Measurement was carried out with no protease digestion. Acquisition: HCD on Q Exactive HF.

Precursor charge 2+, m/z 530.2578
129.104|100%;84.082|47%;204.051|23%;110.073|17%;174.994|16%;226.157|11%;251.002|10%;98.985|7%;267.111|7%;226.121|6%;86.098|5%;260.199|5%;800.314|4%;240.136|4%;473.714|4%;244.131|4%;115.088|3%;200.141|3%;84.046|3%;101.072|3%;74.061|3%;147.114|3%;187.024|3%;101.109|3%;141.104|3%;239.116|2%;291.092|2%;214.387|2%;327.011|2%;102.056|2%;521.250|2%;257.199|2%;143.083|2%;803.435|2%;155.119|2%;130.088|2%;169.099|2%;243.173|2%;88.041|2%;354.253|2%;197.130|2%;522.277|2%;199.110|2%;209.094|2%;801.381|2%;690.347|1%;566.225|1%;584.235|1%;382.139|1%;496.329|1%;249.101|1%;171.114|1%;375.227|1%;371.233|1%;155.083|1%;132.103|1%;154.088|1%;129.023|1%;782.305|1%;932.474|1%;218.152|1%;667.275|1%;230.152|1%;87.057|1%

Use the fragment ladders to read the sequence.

In neutral form, the 2+ precursor at m/z 530.2578 has a mass of 1058.501 Da.

Starting from water plus a proton (19.018), the y series reads from the C-terminus:
y1 132.103: +113.085 = L/I
y2 260.199: +128.096 = K
y3 375.227: +115.028 = D
Last y ion to whole peptide (MH+): 684.28 = residues not identified by this step

b series, N-terminal end first, starting from the mass of a proton (1.007):
b2 267.111: +266.104 = a mass that would fit E + H
b3 382.139: +115.028 = D
b5 584.235: +202.096 = a mass that would fit A + M, or C + V, or T + T
b7 800.314: +216.079 = a mass that would fit C + L/I, or D + T, or E + S
Going from the last b ion to the whole peptide (MH+ minus water): 241.18 = a mass that would fit K + L/I

b 584.235 plus y 375.227 differs from the neutral mass plus two protons by 101.05 = T

These singly charged ions give only part of the sequence: [266.104]D[202.096]TDKL. Each L may be isoleucine.

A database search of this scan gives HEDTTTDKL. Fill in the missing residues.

266.104 = HE (calculated 266.102)
202.096 = TT (calculated 202.095)
Whole peptide: calculated 1058.488 Da, measured 1058.501.

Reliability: 99%
Fragment assignments: 74.061 T immonium, 84.046 E-H2O immonium, 84.082 K-NH3 immonium, 86.098 L/I immonium, 88.041 D immonium, 101.109 K immonium, 102.056 E immonium, 110.073 H immonium, 132.103 y1, 239.116 a2, 243.173 y2-NH3, 249.101 b2-H2O, 260.199 y2, 267.111 b2, 375.227 y3, 382.139 b3, 521.250 p-H2O^2+, 566.225 b5-H2O, 584.235 b5, 667.275 b6-H2O, 782.305 b7-H2O, 800.314 b7
Further peaks fit a co-eluting peptide: KEISNNDKL/2 at m/z 530.79, with 371.233 b3, 690.347 y6, 801.381 b7, 803.435 y7, 932.474 y8